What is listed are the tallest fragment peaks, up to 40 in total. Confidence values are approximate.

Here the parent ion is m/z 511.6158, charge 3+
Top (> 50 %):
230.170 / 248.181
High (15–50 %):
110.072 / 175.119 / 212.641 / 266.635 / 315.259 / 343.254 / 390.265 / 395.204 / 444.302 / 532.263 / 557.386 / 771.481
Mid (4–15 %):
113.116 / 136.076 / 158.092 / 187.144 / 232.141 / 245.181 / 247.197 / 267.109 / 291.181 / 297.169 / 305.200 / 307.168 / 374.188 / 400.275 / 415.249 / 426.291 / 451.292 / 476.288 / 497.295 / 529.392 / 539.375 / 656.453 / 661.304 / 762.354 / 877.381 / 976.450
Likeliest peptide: (tmt)-ITIVDTEHYGR
P(correct): 99%
Other candidates: none found
Formula: C65[13C]4H110N17[15N]O21
Theoretical neutral mass: 1531.8197 Da
Precursor error: +3.8 ppm
Bond coverage: 10 of 10
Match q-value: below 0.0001
Protein: Polyamine aminopropyltransferase (speE, Q31QK9)
Taxon: Synechococcus elongatus
Neutral mass: 1531.826 Da
Ions assigned:
175.119  y1
232.141  y2
395.204  y3
532.263  y4
266.635  y4++
661.304  y5
762.354  y6
877.381  y7
976.450  y8
343.254  b1
444.302  b2
557.386  b3
656.453  b4
771.481  b5
158.092  y1-NH3
426.291  b2-H2O
539.375  b3-H2O
315.259  a1
529.392  a3
267.109  internal EH
110.072  H immonium
136.076  Y immonium
230.170  cleaved tag

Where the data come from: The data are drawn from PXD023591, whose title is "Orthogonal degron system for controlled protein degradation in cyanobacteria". The sample originates from Synechococcus elongatus PCC 7942 = FACHB-805. Sample conditions: strain: PCC 7942; method: TMT labelling, nanoLC-MS/MS Q Exactive HF-X, HCD DDA; mixed conditions: uninduced, 2 h induced, 4 h induced degron system (3 replicates each). Proteolysis: trypsin.